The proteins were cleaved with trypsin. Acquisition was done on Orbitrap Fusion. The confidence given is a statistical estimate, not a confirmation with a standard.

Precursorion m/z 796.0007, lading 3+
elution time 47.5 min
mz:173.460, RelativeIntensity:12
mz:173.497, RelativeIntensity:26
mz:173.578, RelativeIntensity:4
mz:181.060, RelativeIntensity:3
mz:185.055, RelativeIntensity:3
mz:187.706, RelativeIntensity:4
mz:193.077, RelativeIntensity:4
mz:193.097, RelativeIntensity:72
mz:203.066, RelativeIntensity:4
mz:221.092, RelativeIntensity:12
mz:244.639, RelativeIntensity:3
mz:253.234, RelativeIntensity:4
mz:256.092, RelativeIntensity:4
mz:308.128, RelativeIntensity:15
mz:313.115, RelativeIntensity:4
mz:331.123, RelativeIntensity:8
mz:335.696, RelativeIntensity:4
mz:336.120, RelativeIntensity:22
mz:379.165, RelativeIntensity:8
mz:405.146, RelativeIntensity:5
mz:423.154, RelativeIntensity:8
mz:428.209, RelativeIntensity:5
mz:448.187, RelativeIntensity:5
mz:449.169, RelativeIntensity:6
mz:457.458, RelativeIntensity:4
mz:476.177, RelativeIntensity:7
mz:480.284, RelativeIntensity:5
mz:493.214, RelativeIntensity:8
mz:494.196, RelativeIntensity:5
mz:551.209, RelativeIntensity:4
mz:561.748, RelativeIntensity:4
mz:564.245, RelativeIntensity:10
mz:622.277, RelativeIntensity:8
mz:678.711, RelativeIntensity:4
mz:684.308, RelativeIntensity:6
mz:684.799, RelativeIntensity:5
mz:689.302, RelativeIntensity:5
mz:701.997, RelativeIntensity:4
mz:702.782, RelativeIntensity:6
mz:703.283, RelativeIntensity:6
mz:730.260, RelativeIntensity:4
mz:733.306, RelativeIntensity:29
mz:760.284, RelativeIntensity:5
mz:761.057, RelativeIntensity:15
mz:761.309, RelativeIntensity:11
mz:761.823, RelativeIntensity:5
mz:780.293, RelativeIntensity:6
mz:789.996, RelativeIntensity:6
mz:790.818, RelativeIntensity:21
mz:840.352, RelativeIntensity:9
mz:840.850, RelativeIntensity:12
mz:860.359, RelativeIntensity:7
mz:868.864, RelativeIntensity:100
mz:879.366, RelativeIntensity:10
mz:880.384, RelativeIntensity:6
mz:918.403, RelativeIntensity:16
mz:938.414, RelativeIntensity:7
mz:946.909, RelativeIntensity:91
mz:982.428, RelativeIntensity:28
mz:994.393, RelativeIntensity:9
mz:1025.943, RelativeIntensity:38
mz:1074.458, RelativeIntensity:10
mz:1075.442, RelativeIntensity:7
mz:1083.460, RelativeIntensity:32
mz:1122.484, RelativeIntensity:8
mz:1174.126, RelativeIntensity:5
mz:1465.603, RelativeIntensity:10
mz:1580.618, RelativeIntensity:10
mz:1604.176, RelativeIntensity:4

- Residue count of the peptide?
  23 amino acid residues.

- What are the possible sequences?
  GYDSAGVGVDGGNDKDWEANAC(cm)K [99%]

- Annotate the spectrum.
  m/z 185.055: internal-DS-H2O
m/z 193.097: a2
m/z 203.066: internal-DS
m/z 221.092: b2
m/z 308.128: y2
m/z 331.123: internal-DSAG
m/z 336.120: b3
m/z 379.165: y3
m/z 405.146: b4-H2O
m/z 423.154: b4
m/z 476.177: b5-H2O
m/z 493.214: y4
m/z 551.209: b6
m/z 561.748: y9^2+
m/z 564.245: y5
m/z 733.306: y13^2+
m/z 789.996: parent-H2O^3+
m/z 790.818: y14^2+
m/z 840.352: y15^2+
m/z 840.850: y15^2+ M+1
m/z 860.359: y16-NH3^2+
m/z 868.864: y16^2+
m/z 879.366: y7
m/z 918.403: y17^2+
m/z 946.909: y18^2+
m/z 982.428: y19^2+
m/z 994.393: y8
m/z 1025.943: y20^2+
m/z 1074.458: y21-H2O^2+
m/z 1083.460: y21^2+
m/z 1122.484: y9
m/z 1465.603: y13
m/z 1580.618: y14

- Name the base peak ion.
  Identity of m/z 868.864: y16^2+ - the last 16 residues (GVDGGNDKDWEANACK), charge 2+.

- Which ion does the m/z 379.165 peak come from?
  That peak, m/z 379.165, is y3: the last 3 residues (ACK), charge 1+.

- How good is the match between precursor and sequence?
  Theoretical m/z 796.0011; mass error -0.5 ppm.